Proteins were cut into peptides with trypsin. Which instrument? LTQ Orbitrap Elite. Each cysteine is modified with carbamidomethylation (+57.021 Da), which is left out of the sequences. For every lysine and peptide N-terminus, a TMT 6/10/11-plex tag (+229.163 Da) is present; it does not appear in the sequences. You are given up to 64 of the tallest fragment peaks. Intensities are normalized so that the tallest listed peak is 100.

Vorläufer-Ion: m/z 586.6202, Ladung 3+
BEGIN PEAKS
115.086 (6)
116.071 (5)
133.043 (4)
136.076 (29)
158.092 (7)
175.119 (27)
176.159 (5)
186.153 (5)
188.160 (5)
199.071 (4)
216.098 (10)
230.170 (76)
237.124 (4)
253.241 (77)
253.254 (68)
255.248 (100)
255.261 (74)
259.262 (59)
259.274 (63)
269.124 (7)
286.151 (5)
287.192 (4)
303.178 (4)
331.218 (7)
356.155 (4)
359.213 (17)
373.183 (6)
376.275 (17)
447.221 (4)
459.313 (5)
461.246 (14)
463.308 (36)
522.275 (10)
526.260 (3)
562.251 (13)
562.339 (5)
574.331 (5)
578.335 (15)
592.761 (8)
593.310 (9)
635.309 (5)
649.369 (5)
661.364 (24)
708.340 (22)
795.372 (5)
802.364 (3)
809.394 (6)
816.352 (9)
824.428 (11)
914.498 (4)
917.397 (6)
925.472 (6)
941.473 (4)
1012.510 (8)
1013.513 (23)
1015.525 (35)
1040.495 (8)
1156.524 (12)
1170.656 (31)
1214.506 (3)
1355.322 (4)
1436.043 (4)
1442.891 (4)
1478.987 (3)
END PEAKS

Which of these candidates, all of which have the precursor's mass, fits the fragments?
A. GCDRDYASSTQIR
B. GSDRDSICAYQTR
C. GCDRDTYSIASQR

Choice C, GCDRDTYSIASQR.

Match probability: 99%
Peak assignments: Imm-C(cam) at 133.04, Imm-Y at 136.08, y1-NH3 at 158.09, y1 at 175.12, intact tag at 230.17, y2-NH3 at 286.15, b1 at 287.19, y2 at 303.18, y3-NH3 at 373.18, b2 at 447.22, y4 at 461.25, b3 at 562.25, y5 at 574.33, b8(2+) at 592.76, y6 at 661.36, b5-NH3 at 816.35, y7 at 824.43, b6-NH3 at 917.40, y8 at 925.47, y9 at 1040.50